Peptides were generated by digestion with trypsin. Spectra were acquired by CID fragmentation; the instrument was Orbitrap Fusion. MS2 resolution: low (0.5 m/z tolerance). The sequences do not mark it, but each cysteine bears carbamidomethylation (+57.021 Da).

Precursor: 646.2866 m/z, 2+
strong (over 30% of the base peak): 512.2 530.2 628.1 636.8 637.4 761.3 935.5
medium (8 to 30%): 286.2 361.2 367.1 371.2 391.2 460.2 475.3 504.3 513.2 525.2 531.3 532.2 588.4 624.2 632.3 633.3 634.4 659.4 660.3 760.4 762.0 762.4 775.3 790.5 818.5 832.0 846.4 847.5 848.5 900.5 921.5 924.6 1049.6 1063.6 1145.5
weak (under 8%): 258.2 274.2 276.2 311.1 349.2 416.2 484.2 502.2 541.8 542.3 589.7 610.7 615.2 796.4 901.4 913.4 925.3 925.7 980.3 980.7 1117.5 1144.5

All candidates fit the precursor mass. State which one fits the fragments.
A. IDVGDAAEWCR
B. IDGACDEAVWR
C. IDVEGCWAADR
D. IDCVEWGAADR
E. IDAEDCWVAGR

Select B (IDGACDEAVWR). Looking at matched b and y ions, we get 5 for A, 14 for B, 5 for C, 5 for D and 5 for E.

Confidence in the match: 0.99
Annotation:
- 258.2: a3+
- 286.2: b3+
- 361.2: y2+
- 460.2: y3+
- 589.7: y10++
- 632.3: b6+
- 637.4: precursor-H2O++
- 761.3: b7+
- 775.3: y6+
- 913.4: b9-H2O+
- 935.5: y7+
- 1063.6: y9+
- 1117.5: b10+